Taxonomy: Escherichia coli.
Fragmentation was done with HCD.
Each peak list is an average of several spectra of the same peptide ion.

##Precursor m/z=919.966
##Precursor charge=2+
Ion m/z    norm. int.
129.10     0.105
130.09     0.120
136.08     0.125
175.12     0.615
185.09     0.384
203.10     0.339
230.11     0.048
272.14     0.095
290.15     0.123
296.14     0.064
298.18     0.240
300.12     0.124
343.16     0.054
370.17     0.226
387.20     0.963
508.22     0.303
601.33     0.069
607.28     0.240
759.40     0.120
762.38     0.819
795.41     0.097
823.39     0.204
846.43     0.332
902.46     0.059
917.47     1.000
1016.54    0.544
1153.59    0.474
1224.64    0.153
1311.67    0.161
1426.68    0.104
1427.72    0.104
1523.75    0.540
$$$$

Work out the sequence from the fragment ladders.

For the precursor at m/z 919.966 in charge state 2+, the neutral mass is 1837.917 Da.

The y series is read from the C-terminus and starts from water plus a proton (19.018):
y1 175.12: +156.10 = R
y2 290.15: +115.03 = perhaps D
y3 387.20: +97.05 = P
y5 601.33: +214.13 = possibly L/I + T (order not shown)
y7 759.40: +158.07 = possibly A + S, or G + T (order not shown)
y8 846.43: +87.03 = S
y9 917.47: +71.04 = A
y10 1016.54: +99.07 = V
y11 1153.59: +137.05 = H
y12 1224.64: +71.05 = A
y13 1311.67: +87.03 = S
y14 1426.68: +115.01 = D
y15 1523.75: +97.07 = P
Mass difference, last y ion to MH+: 315.17 = a gap of unknown composition

The b-ion series, read from the N-terminus, with a start of 1.007 (one proton):
b2 203.10: +202.09 = possibly A + M, or C + V, or T + T (order not shown)
b? 823.39: +620.29 = a gap of unknown composition

The complement of y 1523.75 lies 113.08 from b 203.10: L/I

Partial sequence: (202.09 Da)LPDSAHVAS(158.07 Da)(214.13 Da)P(115.03 Da)R. Mass does not tell L from I, so L stands for either.

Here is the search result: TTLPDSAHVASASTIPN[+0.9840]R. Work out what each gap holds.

Gap 202.09 -> TT (202.095)
Gap 158.07 -> AS (158.069)
Gap 214.13 -> TI (214.132)
Gap 115.03 -> N[+0.9840] (115.027)
Calculated mass 1837.917 Da; observed 1837.917 Da.

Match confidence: high, 99%
Identified fragments: {"175.12": "y1", "290.15": "y2", "387.20": "y3", "601.33": "y5", "759.40": "y7", "846.43": "y8", "917.47": "y9", "1016.54": "y10", "1153.59": "y11", "1224.64": "y12", "1311.67": "y13", "1426.68": "y14", "1523.75": "y15", "762.38": "y15(2+)", "203.10": "b2", "823.39": "b8", "272.14": "y2-H2O", "370.17": "y3-NH3", "185.09": "b2-H2O", "298.18": "b3-H2O", "795.41": "a8", "230.11": "int(ASA)", "296.14": "int(SAH)", "300.12": "int(PDS)", "508.22": "int(PDSAH)", "607.28": "int(PDSAHV)"}